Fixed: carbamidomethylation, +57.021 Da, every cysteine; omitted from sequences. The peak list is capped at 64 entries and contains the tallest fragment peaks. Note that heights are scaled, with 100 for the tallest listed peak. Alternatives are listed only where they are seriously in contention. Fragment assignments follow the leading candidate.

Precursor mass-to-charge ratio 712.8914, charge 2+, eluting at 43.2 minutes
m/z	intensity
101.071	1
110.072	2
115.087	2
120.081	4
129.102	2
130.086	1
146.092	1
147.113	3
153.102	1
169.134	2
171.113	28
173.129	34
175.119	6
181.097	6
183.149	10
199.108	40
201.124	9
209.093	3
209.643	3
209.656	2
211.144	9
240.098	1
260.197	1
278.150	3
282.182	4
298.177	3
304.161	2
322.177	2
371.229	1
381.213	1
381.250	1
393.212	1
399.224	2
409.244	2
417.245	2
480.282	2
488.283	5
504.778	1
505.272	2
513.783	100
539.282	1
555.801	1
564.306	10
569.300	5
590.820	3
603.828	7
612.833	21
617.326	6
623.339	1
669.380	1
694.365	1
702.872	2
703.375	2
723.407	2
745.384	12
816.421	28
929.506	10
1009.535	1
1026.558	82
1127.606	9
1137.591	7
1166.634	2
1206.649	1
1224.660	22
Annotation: 175.119 -> y1 +R; 304.161 -> y2 +E; 417.245 -> y3 +L; 488.283 -> y4 +A; 617.326 -> y5 +E; 745.384 -> y6 +Q; 816.421 -> y7 +A; 929.506 -> y8 +L; 1026.558 -> y9 +P; 513.783 -> y9++; 1127.606 -> y10 +T; 564.306 -> y10++; 1224.660 -> y11 +P; 612.833 -> y11++; 669.380 -> y12++ +L; 201.124 -> b2 +SL; 298.177 -> b3 +P; 399.224 -> b4 +T; 1009.535 -> y9-NH3; 504.778 -> y9-H2O++; 505.272 -> y9-NH3++; 1206.649 -> y11-H2O; 603.828 -> y11-H2O++; 381.213 -> b4-H2O; 173.129 -> a2; 371.229 -> a4; 171.113 -> int. PT-CO; 181.097 -> int. PT-H2O; 183.149 -> int. LP-CO; 199.108 -> int. PT; 211.144 -> int. LP; 282.182 -> int. PLA; 409.244 -> int. LPTP; 480.282 -> int. PTPLA; 539.282 -> int. PLAQE; 101.071 -> immonium Q
ID: SLPTPLAQEALER (prob. 0.99)
Modifications: none | Chemical formula: C62H105N17O21 | Calculated monoisotopic mass: 1423.7671 Da | Precursor mass error: +0.8 ppm | Share of listed intensity explained: 89% | Bonds covered: 12 of 12 | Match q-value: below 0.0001 | Protein: NAD-reducing hydrogenase HoxS subunit beta (hoxH, P22320) | Position in protein: 313-325

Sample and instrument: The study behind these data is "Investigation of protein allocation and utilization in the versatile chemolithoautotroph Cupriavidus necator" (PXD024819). In terms of species, the sample is from Cupriavidus necator H16. The proteins underwent trypsin digestion. Acquisition details: instrument Q Exactive HF, fragmentation HCD.